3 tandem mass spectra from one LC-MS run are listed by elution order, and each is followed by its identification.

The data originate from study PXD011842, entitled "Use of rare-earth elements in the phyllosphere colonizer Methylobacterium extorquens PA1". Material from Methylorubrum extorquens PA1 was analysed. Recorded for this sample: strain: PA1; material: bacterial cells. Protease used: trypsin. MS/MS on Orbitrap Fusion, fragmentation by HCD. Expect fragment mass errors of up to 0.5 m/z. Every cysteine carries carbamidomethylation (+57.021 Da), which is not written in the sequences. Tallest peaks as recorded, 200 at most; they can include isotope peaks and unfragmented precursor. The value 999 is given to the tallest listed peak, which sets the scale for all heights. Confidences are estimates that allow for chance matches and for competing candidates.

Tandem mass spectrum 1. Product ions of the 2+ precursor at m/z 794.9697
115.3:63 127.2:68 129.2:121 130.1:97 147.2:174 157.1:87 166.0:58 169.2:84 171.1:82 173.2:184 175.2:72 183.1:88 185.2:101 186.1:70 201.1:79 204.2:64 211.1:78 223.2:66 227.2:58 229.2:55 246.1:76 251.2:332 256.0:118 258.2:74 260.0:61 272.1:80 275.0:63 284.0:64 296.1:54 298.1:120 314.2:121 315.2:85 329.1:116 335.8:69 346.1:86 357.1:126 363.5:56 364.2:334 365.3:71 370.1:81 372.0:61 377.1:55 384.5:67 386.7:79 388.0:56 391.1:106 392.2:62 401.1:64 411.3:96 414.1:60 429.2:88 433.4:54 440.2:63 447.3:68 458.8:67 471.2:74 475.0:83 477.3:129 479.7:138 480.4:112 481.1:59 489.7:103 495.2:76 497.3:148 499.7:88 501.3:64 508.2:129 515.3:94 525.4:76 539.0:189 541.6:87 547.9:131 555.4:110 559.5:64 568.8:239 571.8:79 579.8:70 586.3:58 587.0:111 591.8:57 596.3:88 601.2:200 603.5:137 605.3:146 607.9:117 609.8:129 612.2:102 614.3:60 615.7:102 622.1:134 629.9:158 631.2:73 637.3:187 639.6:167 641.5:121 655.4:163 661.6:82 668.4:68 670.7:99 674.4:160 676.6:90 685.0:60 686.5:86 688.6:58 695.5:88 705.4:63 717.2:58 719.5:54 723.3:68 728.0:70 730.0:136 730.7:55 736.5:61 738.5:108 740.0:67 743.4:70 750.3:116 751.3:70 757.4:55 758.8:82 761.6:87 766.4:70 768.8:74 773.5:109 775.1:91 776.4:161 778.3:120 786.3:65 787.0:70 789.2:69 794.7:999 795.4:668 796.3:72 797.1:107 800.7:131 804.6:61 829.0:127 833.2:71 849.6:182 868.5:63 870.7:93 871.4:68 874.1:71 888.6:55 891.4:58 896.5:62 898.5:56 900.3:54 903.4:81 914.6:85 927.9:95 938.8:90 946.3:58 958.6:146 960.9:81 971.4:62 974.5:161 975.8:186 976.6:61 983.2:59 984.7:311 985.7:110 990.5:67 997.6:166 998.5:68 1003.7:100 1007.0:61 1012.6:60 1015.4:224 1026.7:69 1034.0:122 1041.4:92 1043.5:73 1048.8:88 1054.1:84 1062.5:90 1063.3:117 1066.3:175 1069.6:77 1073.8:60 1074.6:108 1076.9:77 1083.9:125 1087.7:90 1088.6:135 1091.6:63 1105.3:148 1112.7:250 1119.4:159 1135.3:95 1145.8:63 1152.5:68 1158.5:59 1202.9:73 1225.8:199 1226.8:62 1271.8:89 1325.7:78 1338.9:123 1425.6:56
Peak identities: y1 at 175.2, a2 at 223.2, b2 at 251.2, b3 at 364.2, b3 13C at 365.3, b4 at 477.3, y5 at 501.3, b5 at 605.3, b7 at 719.5, y15^2 at 738.5, parent-H2O^2 at 786.3, y9 at 870.7, y11 at 984.7, y11 13C at 985.7, b11 at 1088.6, y12 at 1112.7, y13 at 1225.8, y13 13C at 1226.8, y14 at 1338.9
Assignment: IHLLQGGQAAVIGGVR (confidence 99%)
Theoretical neutral mass: 1587.9209 Da; Neutral mass: 1587.925 Da

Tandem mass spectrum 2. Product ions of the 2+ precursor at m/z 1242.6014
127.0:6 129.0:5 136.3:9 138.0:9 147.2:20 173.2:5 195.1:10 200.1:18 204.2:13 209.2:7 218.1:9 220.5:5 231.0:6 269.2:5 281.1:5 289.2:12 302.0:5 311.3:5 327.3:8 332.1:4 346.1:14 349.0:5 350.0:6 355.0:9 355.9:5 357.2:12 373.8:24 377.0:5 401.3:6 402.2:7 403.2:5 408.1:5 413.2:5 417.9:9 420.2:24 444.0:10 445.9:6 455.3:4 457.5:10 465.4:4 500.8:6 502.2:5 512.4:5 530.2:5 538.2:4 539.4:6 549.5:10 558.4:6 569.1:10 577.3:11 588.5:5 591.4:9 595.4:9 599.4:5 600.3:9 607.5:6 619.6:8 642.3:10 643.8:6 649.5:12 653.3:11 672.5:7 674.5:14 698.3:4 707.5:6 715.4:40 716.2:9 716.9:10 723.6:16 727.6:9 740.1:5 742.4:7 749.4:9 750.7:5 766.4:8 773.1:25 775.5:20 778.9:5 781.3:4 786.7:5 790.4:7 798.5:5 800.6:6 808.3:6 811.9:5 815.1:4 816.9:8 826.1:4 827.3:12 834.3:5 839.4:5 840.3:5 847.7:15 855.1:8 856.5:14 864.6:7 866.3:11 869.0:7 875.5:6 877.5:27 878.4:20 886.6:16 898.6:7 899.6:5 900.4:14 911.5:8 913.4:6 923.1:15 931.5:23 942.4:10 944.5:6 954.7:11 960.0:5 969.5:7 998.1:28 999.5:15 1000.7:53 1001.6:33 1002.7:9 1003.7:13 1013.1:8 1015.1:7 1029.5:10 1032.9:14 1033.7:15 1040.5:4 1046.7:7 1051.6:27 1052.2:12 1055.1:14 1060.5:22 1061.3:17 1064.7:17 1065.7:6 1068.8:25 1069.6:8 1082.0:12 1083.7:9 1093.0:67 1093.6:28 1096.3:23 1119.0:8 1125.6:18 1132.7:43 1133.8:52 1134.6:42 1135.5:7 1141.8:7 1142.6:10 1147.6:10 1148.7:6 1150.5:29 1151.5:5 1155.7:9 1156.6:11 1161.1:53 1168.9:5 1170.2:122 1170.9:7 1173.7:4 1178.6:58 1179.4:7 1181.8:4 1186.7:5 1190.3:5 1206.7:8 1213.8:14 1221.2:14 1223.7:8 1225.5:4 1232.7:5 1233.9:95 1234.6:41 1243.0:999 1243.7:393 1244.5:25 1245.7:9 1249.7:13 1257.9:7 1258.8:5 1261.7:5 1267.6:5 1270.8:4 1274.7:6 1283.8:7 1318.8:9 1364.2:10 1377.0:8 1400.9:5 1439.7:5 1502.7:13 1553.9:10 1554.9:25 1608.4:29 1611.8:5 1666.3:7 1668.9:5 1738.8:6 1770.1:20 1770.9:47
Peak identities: y1 at 147.2, y2-H2O at 200.1, y2 at 218.1, y4 at 420.2, y5 at 549.5, b6 at 600.3, b7-NH3 at 698.3, b7 at 715.4, b7 13C at 716.2, y7 at 749.4, b8-H2O at 798.5, y9 at 877.5, b9-H2O at 913.4, b9 at 931.5, b10 at 1060.5, b10 13C at 1061.3, y20^2 at 1093.0, y22^2 at 1178.6, parent-H2O^2 at 1233.9, y12 at 1261.7, y14 at 1553.9, y15 at 1668.9
Assignment: KGDTVVDTDEYIRDGATVEAMAK (confidence 99%)
Theoretical neutral mass: 2483.1850 Da; Neutral mass: 2483.188 Da

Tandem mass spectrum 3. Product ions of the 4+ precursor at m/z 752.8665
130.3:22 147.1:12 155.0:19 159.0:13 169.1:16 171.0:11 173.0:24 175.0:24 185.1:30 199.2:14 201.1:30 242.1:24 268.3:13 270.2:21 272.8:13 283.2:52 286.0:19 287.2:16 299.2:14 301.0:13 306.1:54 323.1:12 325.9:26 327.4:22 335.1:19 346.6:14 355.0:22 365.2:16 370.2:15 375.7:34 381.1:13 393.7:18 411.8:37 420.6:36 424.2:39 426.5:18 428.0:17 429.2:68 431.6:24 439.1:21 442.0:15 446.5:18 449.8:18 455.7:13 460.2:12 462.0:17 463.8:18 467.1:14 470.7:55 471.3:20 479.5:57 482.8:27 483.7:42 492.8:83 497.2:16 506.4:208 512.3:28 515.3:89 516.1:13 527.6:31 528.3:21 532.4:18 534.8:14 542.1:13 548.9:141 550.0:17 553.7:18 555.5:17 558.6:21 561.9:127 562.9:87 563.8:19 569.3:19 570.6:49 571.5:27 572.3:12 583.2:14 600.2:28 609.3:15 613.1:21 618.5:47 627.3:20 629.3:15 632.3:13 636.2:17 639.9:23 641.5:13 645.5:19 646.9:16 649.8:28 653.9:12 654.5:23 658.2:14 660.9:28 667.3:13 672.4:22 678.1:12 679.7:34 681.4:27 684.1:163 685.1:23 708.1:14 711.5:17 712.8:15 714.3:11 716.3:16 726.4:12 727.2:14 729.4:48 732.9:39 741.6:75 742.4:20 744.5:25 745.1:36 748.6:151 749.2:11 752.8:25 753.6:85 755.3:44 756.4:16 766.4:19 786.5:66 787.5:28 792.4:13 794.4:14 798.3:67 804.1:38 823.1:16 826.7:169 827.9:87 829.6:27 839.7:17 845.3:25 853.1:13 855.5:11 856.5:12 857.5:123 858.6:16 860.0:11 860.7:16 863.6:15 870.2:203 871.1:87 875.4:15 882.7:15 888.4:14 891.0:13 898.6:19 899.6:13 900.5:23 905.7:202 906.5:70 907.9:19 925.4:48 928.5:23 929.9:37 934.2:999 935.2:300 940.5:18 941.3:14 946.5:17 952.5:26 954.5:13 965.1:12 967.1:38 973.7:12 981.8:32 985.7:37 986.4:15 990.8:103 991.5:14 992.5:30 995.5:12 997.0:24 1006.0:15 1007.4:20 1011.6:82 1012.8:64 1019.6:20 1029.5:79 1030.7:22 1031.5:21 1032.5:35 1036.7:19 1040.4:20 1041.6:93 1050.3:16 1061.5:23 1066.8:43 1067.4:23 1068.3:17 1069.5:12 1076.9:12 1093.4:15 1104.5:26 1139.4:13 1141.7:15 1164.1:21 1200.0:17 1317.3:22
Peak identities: b2 at 270.2, y2 at 306.1, b11-H2O^2 at 506.4, b11^2 at 515.3, y9^2 at 561.9, y11^2 at 684.1, b7 at 729.4, parent-H2O^4 at 748.6, b8 at 786.5, b8 13C at 787.5, y14^2 at 826.7, b9 at 857.5, b9 13C at 858.6, y15^2 at 870.2, y16^2 at 905.7, b10 at 928.5, y17^2 at 934.2, y18^2 at 990.8, b11-H2O at 1011.6, b11-H2O 13C at 1012.8, b11 at 1029.5, b11 13C at 1030.7
Assignment: IREATSAGAATIGASGLDEDMEAIRSEMR (confidence 99%)
Theoretical neutral mass: 3007.4339 Da; Neutral mass: 3007.437 Da